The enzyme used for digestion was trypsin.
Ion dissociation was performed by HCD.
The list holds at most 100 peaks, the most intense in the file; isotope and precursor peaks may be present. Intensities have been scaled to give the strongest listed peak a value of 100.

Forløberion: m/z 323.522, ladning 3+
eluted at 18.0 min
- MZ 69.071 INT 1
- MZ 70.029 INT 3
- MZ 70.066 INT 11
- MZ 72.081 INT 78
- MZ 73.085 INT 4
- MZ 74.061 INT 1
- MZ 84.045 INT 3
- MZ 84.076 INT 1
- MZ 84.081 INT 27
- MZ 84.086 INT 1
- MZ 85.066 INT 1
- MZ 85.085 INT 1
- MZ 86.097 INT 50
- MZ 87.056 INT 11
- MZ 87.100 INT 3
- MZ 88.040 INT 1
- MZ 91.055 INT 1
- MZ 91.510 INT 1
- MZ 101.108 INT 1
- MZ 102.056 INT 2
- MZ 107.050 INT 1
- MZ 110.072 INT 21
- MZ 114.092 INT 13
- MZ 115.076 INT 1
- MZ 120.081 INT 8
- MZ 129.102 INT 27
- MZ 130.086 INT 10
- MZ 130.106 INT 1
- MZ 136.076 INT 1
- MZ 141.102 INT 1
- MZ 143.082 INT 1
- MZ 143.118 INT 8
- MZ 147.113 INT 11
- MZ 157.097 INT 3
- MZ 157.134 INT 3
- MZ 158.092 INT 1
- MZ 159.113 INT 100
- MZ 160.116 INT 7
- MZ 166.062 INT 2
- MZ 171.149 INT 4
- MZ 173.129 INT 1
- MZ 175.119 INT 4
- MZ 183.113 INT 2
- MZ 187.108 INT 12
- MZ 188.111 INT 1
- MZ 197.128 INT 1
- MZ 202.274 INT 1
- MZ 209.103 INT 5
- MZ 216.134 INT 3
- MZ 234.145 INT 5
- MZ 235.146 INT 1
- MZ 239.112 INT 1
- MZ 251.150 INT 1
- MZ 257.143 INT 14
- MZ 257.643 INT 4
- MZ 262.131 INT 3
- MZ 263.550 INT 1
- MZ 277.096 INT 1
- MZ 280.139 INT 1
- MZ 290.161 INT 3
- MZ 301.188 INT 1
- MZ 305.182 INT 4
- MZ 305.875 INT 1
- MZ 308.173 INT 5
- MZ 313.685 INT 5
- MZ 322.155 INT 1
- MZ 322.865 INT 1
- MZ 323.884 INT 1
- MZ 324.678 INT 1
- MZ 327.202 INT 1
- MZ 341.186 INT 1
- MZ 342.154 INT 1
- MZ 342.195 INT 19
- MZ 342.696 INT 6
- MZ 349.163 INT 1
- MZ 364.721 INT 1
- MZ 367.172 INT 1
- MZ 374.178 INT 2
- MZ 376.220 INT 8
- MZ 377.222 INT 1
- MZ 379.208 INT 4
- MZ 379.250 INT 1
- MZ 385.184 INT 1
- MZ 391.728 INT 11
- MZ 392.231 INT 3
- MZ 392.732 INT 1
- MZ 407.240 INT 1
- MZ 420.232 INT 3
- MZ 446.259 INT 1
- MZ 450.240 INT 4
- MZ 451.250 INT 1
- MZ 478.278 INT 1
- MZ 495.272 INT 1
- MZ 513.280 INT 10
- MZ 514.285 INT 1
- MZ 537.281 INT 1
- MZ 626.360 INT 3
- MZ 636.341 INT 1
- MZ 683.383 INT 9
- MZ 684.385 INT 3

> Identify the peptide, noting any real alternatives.
SVVGLHAASK 99%

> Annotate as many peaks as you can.
72.081 -> imm V; 73.085 -> imm V iso1; 74.061 -> y1^2; 84.081 -> imm K-NH3; 85.085 -> imm K-NH3 iso1; 86.097 -> imm L/I; 87.100 -> imm L/I iso1; 101.108 -> imm K; 110.072 -> imm H; 129.102 -> y1-H2O; 130.086 -> y1-NH3; 130.106 -> y1-H2O iso1; 143.082 -> int(AA); 147.113 -> y1; 157.097 -> int(VG); 159.113 -> a2; 160.116 -> a2 iso1; 187.108 -> b2; 188.111 -> b2 iso1; 209.103 -> int(HA); 216.134 -> y2-H2O; 234.145 -> y2; 235.146 -> y2 iso1; 251.150 -> int(LH); 257.143 -> y5^2; 257.643 -> y5^2 iso1; 280.139 -> int(HAA); 305.182 -> y3; 308.173 -> int(GLH); 313.685 -> y6^2; 342.195 -> y7^2; 342.696 -> y7^2 iso1; 367.172 -> int(HAAS); 376.220 -> y4; 377.222 -> y4 iso1; 379.208 -> int(GLHA); 391.728 -> y8^2; 392.231 -> y8^2 iso1; 392.732 -> y8^2 iso2; 407.240 -> int(VGLH); 495.272 -> y5-H2O; 513.280 -> y5; 514.285 -> y5 iso1; 626.360 -> y6; 683.383 -> y7; 684.385 -> y7 iso1

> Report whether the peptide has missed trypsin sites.
None.